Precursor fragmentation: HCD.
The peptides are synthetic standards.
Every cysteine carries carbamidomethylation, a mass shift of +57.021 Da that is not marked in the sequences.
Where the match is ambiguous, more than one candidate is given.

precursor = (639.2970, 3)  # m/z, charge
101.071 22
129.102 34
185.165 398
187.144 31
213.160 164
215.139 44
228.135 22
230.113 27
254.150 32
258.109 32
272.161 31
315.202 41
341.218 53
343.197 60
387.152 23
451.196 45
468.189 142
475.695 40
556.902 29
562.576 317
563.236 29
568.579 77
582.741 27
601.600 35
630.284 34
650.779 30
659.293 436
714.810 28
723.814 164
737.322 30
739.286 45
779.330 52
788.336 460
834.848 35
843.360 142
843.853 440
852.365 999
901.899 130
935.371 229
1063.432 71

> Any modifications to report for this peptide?
Modifications to report: none.

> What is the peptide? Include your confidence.
* LVQEEPRNPNCQGSCK - confident

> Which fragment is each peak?
451.196,y4
739.286,y6
475.695,y8++
659.293,y11++
723.814,y12++
788.336,y13++
852.365,y14++
568.579,y14+++
901.899,y15++
601.600,y15+++
213.160,b2
341.218,b3
129.102,y1-H2O
650.779,y11-NH3++
714.810,y12-H2O++
779.330,y13-H2O++
843.360,y14-H2O++
843.853,y14-NH3++
185.165,a2
228.135,int(VQ)
230.113,int(QE-CO)
258.109,int(QE)
387.152,int(QEE)
101.071,imm(Q)